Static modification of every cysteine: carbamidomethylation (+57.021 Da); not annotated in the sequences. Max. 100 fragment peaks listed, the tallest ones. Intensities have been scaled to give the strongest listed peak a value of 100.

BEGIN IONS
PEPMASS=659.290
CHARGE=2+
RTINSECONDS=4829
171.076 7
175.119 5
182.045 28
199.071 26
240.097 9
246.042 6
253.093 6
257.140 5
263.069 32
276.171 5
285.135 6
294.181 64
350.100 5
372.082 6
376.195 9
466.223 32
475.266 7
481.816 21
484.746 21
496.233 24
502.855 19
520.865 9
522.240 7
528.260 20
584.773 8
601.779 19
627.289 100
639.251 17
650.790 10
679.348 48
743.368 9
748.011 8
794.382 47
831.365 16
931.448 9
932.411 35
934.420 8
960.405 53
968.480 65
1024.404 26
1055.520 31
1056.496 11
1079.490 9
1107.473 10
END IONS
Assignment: DM(ox)SPQALNEFK with a sodium ion in place of a proton (+21.982 Da); the site is not settled - 0.90
Neutral mass: 1316.565 Da
Fragment matches: 199.071: b2-CH4SO, 263.069: b2, 276.171: y2-H2O, 294.181: y2, 350.100: b3, 484.746: y8++, 528.260: y9++, 601.779: y10++, 627.289: p-CH4SO++, 743.368: y6, 960.405: b9-CH4SO, 968.480: y8, 1024.404: b9, 1055.520: y9, 1107.473: b10-CH4SO

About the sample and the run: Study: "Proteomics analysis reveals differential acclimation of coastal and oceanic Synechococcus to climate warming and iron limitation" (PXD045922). The sample: organism: Synechococcus sp; material: cells; medium: Aquil synthetic seawater. The digestion used trypsin. Measurements were performed with Q Exactive as the instrument.